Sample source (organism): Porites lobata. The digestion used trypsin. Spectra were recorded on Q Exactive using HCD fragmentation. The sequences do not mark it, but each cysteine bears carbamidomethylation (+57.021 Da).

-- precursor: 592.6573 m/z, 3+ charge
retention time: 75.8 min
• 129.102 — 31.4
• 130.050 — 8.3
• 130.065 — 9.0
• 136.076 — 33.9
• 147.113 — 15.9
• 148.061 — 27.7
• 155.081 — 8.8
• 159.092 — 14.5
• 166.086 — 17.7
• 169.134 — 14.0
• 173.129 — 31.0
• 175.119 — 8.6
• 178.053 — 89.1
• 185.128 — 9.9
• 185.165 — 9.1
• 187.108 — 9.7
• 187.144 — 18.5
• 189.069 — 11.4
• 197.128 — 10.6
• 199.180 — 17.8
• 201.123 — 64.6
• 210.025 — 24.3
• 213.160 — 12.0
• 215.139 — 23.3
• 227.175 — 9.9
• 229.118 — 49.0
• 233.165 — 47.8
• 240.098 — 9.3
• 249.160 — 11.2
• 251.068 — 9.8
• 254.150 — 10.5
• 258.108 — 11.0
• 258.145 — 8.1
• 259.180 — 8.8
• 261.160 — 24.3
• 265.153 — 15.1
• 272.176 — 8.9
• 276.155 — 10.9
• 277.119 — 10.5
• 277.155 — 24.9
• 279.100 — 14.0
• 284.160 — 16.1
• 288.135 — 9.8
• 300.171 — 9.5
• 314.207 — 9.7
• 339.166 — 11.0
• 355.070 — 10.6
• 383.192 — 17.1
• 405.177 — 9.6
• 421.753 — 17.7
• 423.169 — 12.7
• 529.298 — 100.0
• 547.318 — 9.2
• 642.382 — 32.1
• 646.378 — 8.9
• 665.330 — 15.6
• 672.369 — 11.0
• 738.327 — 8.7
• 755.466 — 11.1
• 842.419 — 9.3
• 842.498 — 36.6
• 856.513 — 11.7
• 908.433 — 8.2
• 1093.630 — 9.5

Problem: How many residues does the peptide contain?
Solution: 16 residues in total.

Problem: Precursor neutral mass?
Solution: The expression (m/z − 1.00728) × 3 evaluates to 1774.950 Da.

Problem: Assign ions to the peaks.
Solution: [(147.113, "y1"), (276.155, "y2"), (529.298, "y5"), (265.153, "y5²⁺"), (642.382, "y6"), (755.466, "y7"), (856.513, "y8"), (261.160, "b2"), (665.330, "b5"), (129.102, "y1-H2O"), (258.145, "y2-H2O"), (1093.630, "y11-H2O"), (547.318, "y11-H2O²⁺"), (233.165, "a2"), (254.150, "int. PGV"), (383.192, "int. PGVE"), (405.177, "int. FEQ")]

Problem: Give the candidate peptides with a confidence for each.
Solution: LFEQFPSATLLPGVEK (confidence 0.99)

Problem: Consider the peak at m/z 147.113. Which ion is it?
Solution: The peak at m/z 147.113 is assigned to y1, which represents the last residue (K), charge 1+.

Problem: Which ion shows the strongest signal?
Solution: The peak at m/z 529.298 is assigned to y5, which represents the last 5 residues (PGVEK), charge 1+.

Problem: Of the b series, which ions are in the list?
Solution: b2 and b5.

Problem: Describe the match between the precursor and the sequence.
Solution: Calculated m/z 592.6575 implies an error of -0.3 ppm.